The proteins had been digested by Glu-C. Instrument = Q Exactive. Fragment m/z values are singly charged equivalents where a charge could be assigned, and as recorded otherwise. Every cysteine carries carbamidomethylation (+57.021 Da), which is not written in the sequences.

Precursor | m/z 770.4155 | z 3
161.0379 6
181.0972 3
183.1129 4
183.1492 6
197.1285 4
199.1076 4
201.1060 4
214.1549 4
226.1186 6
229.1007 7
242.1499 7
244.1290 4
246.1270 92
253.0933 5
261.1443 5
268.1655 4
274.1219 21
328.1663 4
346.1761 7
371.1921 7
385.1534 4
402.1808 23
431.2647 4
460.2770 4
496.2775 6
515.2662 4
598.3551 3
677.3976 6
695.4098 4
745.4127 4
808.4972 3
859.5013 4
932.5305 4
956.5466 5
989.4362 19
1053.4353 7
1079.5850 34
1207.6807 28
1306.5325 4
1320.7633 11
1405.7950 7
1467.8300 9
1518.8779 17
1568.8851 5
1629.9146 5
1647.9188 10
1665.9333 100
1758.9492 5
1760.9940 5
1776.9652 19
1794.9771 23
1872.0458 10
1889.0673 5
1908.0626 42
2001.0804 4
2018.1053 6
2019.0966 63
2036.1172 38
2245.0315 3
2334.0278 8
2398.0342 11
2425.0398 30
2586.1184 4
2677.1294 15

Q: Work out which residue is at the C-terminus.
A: Glutamate [E].

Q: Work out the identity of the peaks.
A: 261.1443 -> y2, 859.5013 -> y8, 1079.5850 -> y10, 1207.6807 -> y11, 1320.7633 -> y12, 1467.8300 -> y13, 1568.8851 -> y14, 1665.9333 -> y15, 1794.9771 -> y16, 1908.0626 -> y17, 2036.1172 -> y18, 274.1219 -> b2, 402.1808 -> b3, 515.2662 -> b4, 1647.9188 -> y15-H2O, 1776.9652 -> y16-H2O, 2018.1053 -> y18-H2O, 2019.0966 -> y18-NH3, 385.1534 -> b3-NH3, 246.1270 -> a2, 181.0972 -> internal PT-H2O, 199.1076 -> internal PT, 214.1549 -> internal IQ-CO, 242.1499 -> internal IQ, 328.1663 -> internal PTF-H2O, 346.1761 -> internal PTF, 371.1921 -> internal QLE

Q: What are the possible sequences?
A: {"CIQLEPTFIKGYTRKAAALE": "confident, 99%"}

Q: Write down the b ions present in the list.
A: b2, b3 and b4.

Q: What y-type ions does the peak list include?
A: y2, y8, y10, y11, y12, y13, y14, y15, y16, y17 and y18.